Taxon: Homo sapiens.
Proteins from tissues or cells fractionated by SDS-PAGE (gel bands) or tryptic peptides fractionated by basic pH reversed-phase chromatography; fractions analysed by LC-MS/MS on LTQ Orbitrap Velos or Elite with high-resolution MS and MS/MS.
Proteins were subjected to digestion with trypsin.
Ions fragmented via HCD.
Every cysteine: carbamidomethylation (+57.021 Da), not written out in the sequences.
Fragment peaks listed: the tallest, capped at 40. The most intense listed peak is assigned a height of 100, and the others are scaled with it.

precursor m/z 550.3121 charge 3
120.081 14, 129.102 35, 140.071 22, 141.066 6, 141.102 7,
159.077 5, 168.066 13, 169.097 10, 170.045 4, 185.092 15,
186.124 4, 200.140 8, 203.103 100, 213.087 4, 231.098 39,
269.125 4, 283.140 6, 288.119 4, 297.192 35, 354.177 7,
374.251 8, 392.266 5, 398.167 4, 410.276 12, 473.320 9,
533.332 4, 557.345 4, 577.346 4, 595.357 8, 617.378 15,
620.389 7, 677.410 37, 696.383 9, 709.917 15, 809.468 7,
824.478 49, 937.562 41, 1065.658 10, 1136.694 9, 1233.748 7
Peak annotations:
y3: 374.25
y4: 473.32
y5: 620.39
y6: 677.41
y7: 824.48
y8: 937.56
y9: 1065.66
y9^2: 533.33
y10: 1136.69
y11: 1233.75
y11^2: 617.38
y14^2: 709.92
b2: 231.10
b3: 288.12
y1-18: 129.10
b2-18: 213.09
b5-18: 398.17
a2: 203.10
int. AP-28: 141.10
int. AP: 169.10
int. AK: 200.14
int. GGAP: 283.14
int. PAK: 297.19
int. PAKL: 410.28
int. PAKLF: 557.35
immonium F: 120.08
Matches:
1. TEGGAPAKLFGFVARK (almost certain, 99%)
Mods: none | Elemental formula: C76H121N21O20 | Mass error: +2.9 ppm | Explained intensity: 81% | Cleavages seen: 11 of 15 | Protein: Tensin-1 (TNS1, Q9HBL0) | Neutral mass: 1647.914 Da | Order not fixed by the main ion series: T1-E2, G4-A5, A14-K16